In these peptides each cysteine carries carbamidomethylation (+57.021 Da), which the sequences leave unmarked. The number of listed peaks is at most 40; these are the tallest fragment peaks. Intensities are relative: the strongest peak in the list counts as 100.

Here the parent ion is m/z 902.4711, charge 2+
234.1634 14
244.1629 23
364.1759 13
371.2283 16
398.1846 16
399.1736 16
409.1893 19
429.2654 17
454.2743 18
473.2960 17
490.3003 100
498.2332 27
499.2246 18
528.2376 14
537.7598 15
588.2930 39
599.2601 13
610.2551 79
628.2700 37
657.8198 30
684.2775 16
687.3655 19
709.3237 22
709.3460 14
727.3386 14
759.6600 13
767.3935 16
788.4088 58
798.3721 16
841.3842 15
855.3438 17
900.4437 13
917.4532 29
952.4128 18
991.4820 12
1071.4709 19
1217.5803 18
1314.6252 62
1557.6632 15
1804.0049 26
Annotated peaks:
244.16 y2 +PK
588.29 y5 +NET
687.37 y6 +V
788.41 y7 +T
917.45 y8 +E
1217.58 y10 +NW
1314.63 y11 +P
657.82 y11++
490.30 b4
900.44 y8-NH3
499.22 internal TPNW
628.27 internal PNWET
727.34 internal PNWETV
Best hit: FLKTPNWETVNETPK
Certainty: almost certain, 99%
Chemical formula: C83H126N20O25
Calculated monoisotopic mass: 1802.9203 Da
Bonds covered: 7 of 14
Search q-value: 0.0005
From protein: Protein SRL3 (SRL3, P36167)
Precursor neutral mass: 1802.928 Da

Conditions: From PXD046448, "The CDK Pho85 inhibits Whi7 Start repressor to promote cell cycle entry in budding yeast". Sample: Saccharomyces cerevisiae. Anti-HA immunoprecipitation of Whi7-HA, SP3 cleanup, trypsin digestion, TiO2 phosphopeptide enrichment, Evosep One LC, timsTOF Flex ddaPASEF positive mode. The sample: genotype: wild type; method: TiO2 phospho enrichment, timsTOF Flex ddaPASEF. Proteins were digested with trypsin.